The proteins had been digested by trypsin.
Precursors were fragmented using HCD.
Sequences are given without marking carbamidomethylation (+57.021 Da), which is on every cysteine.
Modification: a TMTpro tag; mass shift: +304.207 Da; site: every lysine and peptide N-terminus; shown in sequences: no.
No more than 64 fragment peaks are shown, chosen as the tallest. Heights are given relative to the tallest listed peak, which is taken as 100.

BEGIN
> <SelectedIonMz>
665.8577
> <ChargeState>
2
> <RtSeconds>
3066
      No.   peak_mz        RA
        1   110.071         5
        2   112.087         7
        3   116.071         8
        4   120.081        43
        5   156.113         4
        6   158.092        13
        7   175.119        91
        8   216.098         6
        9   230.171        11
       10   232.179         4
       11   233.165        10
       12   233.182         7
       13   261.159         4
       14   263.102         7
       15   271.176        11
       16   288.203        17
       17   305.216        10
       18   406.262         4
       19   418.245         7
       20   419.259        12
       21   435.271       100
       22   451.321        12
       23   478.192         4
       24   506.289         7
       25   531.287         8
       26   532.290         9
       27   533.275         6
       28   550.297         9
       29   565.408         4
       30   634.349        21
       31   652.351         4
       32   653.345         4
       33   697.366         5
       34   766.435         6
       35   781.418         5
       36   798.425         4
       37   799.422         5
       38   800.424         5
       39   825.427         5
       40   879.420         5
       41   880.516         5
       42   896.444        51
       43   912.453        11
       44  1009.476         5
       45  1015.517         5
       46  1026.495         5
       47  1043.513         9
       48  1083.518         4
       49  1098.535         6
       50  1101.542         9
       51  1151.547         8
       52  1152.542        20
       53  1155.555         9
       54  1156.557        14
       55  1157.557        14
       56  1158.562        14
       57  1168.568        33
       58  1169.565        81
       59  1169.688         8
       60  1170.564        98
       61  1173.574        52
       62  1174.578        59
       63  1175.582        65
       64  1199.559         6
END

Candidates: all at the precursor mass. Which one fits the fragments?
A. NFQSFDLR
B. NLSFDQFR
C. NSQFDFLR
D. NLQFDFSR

Selected: C, NSQFDFLR. Match counts for b and y ions: 7 for A, 4 for B, 13 for C and 3 for D.

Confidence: firm
Annotated peaks:
112.087 → imm R-17
120.081 → imm F
158.092 → y1-17
175.119 → y1
216.098 → int SQ
233.165 → int FL-28
261.159 → int FL
263.102 → int FD
271.176 → y2-17
288.203 → y2
305.216 → whole tag
418.245 → y3-17
419.259 → b1
435.271 → y3
478.192 → int SQFD
506.289 → b2
532.290 → y4-18
533.275 → y4-17
550.297 → y4
634.349 → b3
697.366 → y5
781.418 → b4
825.427 → y6
879.420 → b5-17
896.444 → b5
912.453 → y7
1015.517 → a6
1026.495 → b6-17
1043.513 → b6